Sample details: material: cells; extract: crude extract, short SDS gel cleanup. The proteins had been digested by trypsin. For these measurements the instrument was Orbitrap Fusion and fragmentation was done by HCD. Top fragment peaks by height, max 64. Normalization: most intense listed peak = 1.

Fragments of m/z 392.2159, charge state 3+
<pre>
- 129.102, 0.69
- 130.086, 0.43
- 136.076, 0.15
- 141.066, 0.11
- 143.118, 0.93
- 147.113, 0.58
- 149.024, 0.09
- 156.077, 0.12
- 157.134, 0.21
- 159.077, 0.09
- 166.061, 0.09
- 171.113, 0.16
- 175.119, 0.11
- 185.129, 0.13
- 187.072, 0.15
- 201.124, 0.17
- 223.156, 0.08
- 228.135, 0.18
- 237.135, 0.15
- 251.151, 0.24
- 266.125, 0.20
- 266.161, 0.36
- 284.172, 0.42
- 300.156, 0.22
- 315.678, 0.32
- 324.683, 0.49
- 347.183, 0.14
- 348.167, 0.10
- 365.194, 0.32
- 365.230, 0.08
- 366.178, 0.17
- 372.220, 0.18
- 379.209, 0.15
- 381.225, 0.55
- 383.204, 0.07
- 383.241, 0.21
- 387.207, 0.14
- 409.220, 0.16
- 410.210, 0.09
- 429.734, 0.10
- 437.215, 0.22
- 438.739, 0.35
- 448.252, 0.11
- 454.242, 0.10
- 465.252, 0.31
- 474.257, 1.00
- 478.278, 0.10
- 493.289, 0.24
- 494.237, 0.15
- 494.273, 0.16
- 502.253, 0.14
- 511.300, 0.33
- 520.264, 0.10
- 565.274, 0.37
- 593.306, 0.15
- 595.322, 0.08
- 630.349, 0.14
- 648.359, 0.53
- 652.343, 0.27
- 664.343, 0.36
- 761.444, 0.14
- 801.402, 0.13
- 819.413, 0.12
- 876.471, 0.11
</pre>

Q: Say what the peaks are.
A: y1 (147.113) | y2 (284.172) | y3 (383.241) | y4 (511.300) | y5 (648.359) | y5²⁺ (324.683) | y6 (761.444) | y6²⁺ (381.225) | y7 (876.471) | y7²⁺ (438.739) | y8²⁺ (474.257) | b3 (228.135) | b7 (664.343) | y1-H2O (129.102) | y1-NH3 (130.086) | y2-H2O (266.161) | y3-H2O (365.230) | y4-H2O (493.289) | y4-NH3 (494.273) | y7-H2O²⁺ (429.734) | y8-H2O²⁺ (465.252) | internal GL-CO (143.118) | internal LA-CO (157.134) | internal AD-CO (159.077) | internal GL (171.113) | internal LA (185.129) | internal AD (187.072) | internal LH-CO (223.156) | internal VH (237.135) | internal LH (251.151) | internal HQ (266.125) | internal LAD (300.156) | internal HQV (365.194) | internal DLH (366.178) | internal LHQ (379.209) | internal ADLH (437.215) | internal LHQV (478.278) | internal DLHQ (494.237) | internal HQVH (502.253)

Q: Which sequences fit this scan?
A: GGLADLHQVHK
Estimated probability: 99%
Other contenders: none close

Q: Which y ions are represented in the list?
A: y1, y2, y3, y4, y5, y6, y7 and y8.

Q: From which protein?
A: Phospho-2-dehydro-3-deoxyheptonate aldolase (CFH80_09795, A0A2D3WEL6, Sulfurospirillum cavolei), residues 173 to 183 (other genes whose proteins hold it: 1).

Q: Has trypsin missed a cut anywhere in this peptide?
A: Missed cleavages: none.